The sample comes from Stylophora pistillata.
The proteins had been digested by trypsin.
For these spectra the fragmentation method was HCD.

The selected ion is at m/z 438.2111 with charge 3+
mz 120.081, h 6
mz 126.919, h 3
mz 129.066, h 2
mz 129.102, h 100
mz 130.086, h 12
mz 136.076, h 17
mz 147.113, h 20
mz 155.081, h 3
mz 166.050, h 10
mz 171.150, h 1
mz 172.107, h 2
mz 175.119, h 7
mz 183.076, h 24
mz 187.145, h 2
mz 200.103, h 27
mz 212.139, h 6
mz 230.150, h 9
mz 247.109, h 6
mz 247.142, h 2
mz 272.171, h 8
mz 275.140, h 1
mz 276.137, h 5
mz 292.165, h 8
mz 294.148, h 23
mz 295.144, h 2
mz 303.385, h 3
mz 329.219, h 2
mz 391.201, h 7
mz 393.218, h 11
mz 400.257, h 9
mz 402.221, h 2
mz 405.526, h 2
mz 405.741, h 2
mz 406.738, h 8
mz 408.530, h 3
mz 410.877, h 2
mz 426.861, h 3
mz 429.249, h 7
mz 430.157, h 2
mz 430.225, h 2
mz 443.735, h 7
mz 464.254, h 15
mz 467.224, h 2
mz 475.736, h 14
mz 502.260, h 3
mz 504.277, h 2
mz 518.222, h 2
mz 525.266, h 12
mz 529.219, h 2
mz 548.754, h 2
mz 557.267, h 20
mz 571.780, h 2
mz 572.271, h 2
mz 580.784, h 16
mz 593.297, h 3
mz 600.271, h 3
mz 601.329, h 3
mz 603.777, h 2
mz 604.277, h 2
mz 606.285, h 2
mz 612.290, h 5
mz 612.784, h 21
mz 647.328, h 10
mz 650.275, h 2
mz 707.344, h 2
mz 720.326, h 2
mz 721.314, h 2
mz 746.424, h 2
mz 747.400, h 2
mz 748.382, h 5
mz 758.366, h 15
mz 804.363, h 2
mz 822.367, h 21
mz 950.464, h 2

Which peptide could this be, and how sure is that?
1. AQYKDNEAVM[Oxidation]K [99%]

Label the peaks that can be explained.
y1-H2O (129.102) | y1-NH3 (130.086) | imm. Y (136.076) | y1 (147.113) | a2 (172.107) | b2-NH3 (183.076) | b2 (200.103) | y2-CH4SO (230.150) | int VM[Oxidation] (247.109) | y2-H2O (276.137) | int YK (292.165) | y2 (294.148) | y3-CH4SO (329.219) | y3 (393.218) | y4-CH4SO (400.257) | int DNEA (430.157) | y8-CH4SO++ (443.735) | y4 (464.254) | y8-NH3++ (467.224) | y8++ (475.736) | y9-CH4SO++ (525.266) | y9-NH3++ (548.754) | y9++ (557.267) | y5 (593.297) | b5 (606.285) | y10-H2O++ (612.290) | y10-NH3++ (612.784) | y6 (707.344) | b6 (720.326) | y7-CH4SO (758.366) | y7-H2O (804.363) | y7 (822.367) | y8 (950.464)

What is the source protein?
Endothelin-converting enzyme 1 (ECE1, A0A2B4SKV0), residues 171 to 181.

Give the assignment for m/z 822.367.
The signal at m/z 822.367 corresponds to y7, namely the last 7 residues (DNEAVMK), charge 1+.